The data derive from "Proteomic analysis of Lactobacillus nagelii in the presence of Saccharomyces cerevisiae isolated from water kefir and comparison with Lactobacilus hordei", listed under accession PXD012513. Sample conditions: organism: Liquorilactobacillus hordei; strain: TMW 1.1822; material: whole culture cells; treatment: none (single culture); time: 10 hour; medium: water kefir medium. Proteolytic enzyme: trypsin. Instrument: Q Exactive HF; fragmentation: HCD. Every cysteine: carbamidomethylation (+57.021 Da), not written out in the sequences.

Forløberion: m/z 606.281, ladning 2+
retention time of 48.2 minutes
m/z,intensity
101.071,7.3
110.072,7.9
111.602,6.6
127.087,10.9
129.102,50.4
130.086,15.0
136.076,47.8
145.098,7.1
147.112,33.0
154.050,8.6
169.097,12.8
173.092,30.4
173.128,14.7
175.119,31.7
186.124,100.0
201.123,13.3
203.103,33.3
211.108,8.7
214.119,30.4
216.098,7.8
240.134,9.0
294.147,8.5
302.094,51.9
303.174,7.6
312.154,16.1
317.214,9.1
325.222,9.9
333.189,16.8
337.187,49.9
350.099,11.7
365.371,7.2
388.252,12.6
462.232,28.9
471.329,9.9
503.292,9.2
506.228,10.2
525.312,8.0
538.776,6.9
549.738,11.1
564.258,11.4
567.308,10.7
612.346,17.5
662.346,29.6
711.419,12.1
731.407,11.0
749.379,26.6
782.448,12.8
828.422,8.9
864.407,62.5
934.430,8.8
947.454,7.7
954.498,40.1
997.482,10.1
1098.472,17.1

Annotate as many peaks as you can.
ion	m/z
y1+	175.119
y3+	333.189
y4+	462.232
y6+	662.346
y7+	749.379
y8+	864.407
y9++	506.228
y10+	1098.472
y10++	549.738
b2+	201.123
a2+	173.128
internal-SM(ox)D	350.099

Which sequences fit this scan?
{"ISM(ox)DSSIEGTR": "secure"}

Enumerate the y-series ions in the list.
y1, y3, y4, y6, y7, y8, y9 and y10.